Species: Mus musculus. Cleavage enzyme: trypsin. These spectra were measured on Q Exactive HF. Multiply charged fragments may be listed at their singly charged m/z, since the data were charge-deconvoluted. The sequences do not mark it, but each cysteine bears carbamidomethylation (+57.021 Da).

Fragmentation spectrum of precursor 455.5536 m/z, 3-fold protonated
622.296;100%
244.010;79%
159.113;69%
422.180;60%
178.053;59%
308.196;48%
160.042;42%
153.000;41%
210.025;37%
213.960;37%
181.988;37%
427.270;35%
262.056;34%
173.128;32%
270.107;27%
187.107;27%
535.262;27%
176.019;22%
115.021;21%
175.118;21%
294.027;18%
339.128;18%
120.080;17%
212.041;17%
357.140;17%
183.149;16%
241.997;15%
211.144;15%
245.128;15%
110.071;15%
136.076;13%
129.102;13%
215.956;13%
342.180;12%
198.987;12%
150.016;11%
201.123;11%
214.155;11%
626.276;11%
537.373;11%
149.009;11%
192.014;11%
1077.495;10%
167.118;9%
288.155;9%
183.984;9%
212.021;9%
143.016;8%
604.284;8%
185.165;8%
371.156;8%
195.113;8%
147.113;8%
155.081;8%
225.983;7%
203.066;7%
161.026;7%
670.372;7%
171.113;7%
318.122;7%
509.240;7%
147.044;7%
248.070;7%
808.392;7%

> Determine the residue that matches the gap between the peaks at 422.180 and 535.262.
The gap is 113.082, which matches leucine or isoleucine (L/I), residue mass 113.084.

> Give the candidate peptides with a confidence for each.
- SVTPGDSVSLSCR [firm, 99%]

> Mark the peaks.
y1 175.12
y3 422.18
y4 535.26
y5 622.30
y7 808.39
y10 1077.50
b2 187.11
b3 288.16
y2-NH3 318.12
y5-H2O 604.28
b7-H2O 626.28
a2 159.11
int. PGD 270.11
int. PGDS 357.14
int. TPGD 371.16

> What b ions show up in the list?
b2 and b3.

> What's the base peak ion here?
m/z: 622.296 | Ion: y5 | Description: the last 5 residues (SLSCR), charge 1+

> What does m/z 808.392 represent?
mz=808.392; ion=y7; description=the last 7 residues (SVSLSCR), charge 1+

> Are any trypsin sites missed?
No missed cleavages.